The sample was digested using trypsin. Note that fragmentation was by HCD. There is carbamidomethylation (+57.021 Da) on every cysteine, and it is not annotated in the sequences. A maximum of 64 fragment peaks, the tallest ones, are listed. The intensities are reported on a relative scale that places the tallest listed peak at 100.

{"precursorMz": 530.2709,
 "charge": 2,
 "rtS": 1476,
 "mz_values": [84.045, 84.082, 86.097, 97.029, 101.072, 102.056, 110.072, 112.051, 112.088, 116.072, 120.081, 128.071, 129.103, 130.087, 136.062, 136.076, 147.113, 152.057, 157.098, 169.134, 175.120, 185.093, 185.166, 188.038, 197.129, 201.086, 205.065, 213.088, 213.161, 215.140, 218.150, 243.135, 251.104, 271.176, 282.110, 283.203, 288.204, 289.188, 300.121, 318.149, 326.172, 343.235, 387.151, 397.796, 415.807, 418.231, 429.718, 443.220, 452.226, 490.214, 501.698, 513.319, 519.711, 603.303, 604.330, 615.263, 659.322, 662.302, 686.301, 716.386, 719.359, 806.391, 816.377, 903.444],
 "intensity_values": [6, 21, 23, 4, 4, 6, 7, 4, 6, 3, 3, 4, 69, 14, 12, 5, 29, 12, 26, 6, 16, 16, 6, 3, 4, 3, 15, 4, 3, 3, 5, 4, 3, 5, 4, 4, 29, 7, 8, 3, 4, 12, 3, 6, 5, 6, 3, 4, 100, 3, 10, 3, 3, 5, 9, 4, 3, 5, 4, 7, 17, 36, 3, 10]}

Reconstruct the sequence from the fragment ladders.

Precursor neutral mass is 1058.527 Da (m/z 530.2709, charge state 2+).

y-ion series, C-terminus onward, starting at 19.018 (water plus a proton):
y1 147.113: +128.095 = K
y2 218.150: +71.037 = A
y3 289.188: +71.038 = A
y4 418.231: +129.043 = E
y(n) 604.330: +186.099 = possibly W, or S + V (order not shown)
y(n) 719.359: +115.029 = D
y(n) 806.391: +87.032 = S
y(n) 903.444: +97.053 = P
Mass difference, last y ion to MH+: 156.09 = possibly R, or G + V (order not shown)

Partial sequence: [gap 156.09]PSD[gap 186.099]EAAK.

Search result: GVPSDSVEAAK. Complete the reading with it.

GV accounts for the 156.09 gap (calc. 156.090).
SV accounts for the 186.099 gap (calc. 186.100).
The peptide's calculated mass is 1058.524 Da.

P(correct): 99%
Labelled peaks:
147.11,y_1
218.15,y_2
289.19,y_3
418.23,y_4
604.33,y_6
719.36,y_7
806.39,y_8
903.44,y_9
452.23,y_9++
157.10,b_2
130.09,y_1-NH3
271.18,y_3-H2O
443.22,y_9-H2O++
129.10,a_2
169.13,internal VP-CO
185.09,internal PS
197.13,internal VP
201.09,internal EA
282.11,internal PSD-H2O
300.12,internal PSD
387.15,internal PSDS
615.26,internal PSDSVE
84.05,E-H2O immonium
84.08,K-NH3 immonium
102.06,E immonium